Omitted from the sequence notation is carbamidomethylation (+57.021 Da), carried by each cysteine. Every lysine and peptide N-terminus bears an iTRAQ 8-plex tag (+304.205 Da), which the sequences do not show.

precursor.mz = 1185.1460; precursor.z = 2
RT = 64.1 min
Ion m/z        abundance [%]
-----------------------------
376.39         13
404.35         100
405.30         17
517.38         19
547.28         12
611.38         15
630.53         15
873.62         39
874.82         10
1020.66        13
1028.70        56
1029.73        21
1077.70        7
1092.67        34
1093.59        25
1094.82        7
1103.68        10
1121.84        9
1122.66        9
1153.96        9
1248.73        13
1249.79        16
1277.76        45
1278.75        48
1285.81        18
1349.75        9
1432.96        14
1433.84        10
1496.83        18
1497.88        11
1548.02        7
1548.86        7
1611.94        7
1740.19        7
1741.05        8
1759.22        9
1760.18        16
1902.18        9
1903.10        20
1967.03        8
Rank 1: VILQDFTGVPAVVDFAAM[Oxidation]R
Confidence: 99%
Close rivals: none found
Calculated monoisotopic mass: 2368.2768 Da
Precursor mass error: +0.3 ppm
Matched intensity: 61%
Backbone bonds with an ion: 9 of 18
Measured neutral mass: 2368.277 Da
Peak annotations: {"611.38": "y5", "1092.67": "y10", "547.28": "y10^2", "1248.73": "y12", "1349.75": "y13", "1496.83": "y14", "1611.94": "y15", "404.35": "b1", "517.38": "b2", "630.53": "b3", "873.62": "b5", "1020.66": "b6", "1121.84": "b7", "1277.76": "b9", "1759.22": "b14", "1103.68": "b7-H2O", "376.39": "a1", "1249.79": "a9", "405.30": "b1 M+1", "1093.59": "y10 M+1", "1497.88": "y14 M+1"}

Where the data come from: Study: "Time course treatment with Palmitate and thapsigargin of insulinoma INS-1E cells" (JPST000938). Derived from Rattus rattus. Sample conditions: material: INS-1E insulinoma cells; strain: INS-1E. Digestion enzyme: trypsin. Run on LTQ Orbitrap Velos, fragmented with CID. Fragment masses are of low resolution, good to about 0.5 m/z.